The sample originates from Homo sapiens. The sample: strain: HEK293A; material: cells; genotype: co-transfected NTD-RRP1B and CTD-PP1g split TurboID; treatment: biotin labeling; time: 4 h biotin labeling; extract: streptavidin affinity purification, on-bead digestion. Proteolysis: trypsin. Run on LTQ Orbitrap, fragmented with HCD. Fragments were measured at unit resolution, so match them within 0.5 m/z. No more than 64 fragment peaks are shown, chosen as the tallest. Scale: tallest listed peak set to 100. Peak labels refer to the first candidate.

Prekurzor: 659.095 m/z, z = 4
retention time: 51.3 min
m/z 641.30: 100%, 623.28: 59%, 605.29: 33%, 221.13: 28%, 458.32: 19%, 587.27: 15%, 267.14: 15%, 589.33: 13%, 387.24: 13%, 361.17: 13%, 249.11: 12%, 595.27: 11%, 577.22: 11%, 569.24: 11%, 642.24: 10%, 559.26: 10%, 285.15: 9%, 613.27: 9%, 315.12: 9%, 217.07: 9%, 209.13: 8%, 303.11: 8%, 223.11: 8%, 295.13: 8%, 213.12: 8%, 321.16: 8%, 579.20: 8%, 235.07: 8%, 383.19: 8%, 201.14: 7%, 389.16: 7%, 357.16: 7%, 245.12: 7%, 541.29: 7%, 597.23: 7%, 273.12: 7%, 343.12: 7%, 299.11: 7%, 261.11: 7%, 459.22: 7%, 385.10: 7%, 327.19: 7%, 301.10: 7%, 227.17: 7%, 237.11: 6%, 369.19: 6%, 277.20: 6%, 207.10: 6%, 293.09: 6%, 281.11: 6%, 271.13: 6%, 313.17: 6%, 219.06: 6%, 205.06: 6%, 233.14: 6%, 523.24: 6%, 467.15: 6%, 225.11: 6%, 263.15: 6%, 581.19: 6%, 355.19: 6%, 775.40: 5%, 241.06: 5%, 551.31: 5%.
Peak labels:
| m/z | ion |
|---|---|
| 387.24 | y3 +VIR |
| 458.32 | y4 +A |
| 589.33 | y5 +M |
| 295.13 | y5++ |
| 775.40 | y6 +W |
| 595.27 | y10++ |
| 459.22 | y4 isotope |
Leading candidate: SSEDEELRKLASVLVSDWMAVIR (60%)
Measured neutral mass: 2632.351 Da